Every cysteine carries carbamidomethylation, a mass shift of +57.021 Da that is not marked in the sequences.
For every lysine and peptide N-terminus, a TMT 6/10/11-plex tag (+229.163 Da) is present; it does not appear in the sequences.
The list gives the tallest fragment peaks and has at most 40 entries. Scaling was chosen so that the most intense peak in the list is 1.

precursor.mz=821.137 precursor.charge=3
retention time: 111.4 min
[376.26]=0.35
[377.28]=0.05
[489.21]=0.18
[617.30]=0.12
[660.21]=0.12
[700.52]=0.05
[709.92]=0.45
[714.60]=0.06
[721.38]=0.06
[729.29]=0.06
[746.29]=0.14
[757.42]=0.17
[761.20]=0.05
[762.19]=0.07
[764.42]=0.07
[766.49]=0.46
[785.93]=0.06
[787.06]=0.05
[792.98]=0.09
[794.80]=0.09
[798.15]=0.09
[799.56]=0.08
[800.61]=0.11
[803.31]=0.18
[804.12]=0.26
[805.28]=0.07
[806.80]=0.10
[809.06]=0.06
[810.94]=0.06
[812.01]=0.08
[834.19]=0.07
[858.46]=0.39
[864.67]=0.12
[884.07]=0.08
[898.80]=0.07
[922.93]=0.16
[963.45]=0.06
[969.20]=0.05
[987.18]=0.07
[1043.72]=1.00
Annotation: 376.26 = y_1 +K, 489.21 = y_2 +L, 617.30 = y_3 +Q, 746.29 = y_4 +E, 660.21 = b_9^2+, 709.92 = b_10^2+ +V, 766.49 = b_11^2+ +L, 858.46 = b_13^2+ +IA, 922.93 = b_14^2+ +E, 987.18 = b_15^2+ +Q, 729.29 = y_4-NH3, 757.42 = b_11-H2O^2+, 1043.72 = b_16^2+ or y_7, 377.28 = y_1 M+1
Peptide candidates:
  NLLSTW(+31.99)DEVVLIAEQLK - doubtful
Precursor neutral mass: 2460.389 Da

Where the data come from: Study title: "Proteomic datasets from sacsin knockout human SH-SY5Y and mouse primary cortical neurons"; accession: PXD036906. The sample is from Mus musculus. Enzyme used for proteolysis: trypsin. The experiment used CID for fragmentation. Fragment masses are of low resolution, good to about 0.5 m/z.